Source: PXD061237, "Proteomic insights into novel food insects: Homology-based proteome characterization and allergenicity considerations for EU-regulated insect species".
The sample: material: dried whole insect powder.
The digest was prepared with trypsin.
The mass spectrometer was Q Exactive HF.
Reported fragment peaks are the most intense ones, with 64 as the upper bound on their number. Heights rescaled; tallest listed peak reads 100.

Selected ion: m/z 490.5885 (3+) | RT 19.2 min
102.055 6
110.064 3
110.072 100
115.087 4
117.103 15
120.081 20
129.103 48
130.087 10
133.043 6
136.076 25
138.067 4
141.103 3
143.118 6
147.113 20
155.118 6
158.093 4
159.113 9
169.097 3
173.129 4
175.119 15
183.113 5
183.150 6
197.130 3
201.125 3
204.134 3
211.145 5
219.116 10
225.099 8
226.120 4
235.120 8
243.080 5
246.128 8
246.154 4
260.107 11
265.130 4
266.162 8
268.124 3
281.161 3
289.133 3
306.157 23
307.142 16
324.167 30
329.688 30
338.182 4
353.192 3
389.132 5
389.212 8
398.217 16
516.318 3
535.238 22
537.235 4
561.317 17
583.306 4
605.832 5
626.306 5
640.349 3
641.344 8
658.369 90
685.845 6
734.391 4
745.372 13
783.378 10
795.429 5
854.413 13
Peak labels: 147.113 y1 +K, 307.142 y2 +C[Carbamidomethyl], 535.238 y4 +PM, 268.124 y4 2+, 745.372 y6 +PL, 605.832 y10 2+, 685.845 y11 2+ +C[Carbamidomethyl], 260.107 b2 +VC[Carbamidomethyl], 129.103 y1-H2O, 130.087 y1-NH3, 289.133 y2-H2O, 338.182 int(ISH), 353.192 int(SHK), 389.132 int(PMC[Carbamidomethyl]), 110.072 imm H, 133.043 imm C(cam)
Putative peptide: VC[Carbamidomethyl]ISHKPLPMC[Carbamidomethyl]K, near certain, 99%
Mods: carbamidomethylation on C2 and carbamidomethylation on C11
Error: +5.7 ppm
Intensity explained: 36%
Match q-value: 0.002
Source protein: Vitellogenin B (A0A4Y5R7W2)
Residues: 1285-1296
Observed mass: 1468.744 Da
Stretches of unproven order: I3-K6, P7-L8, P9-M10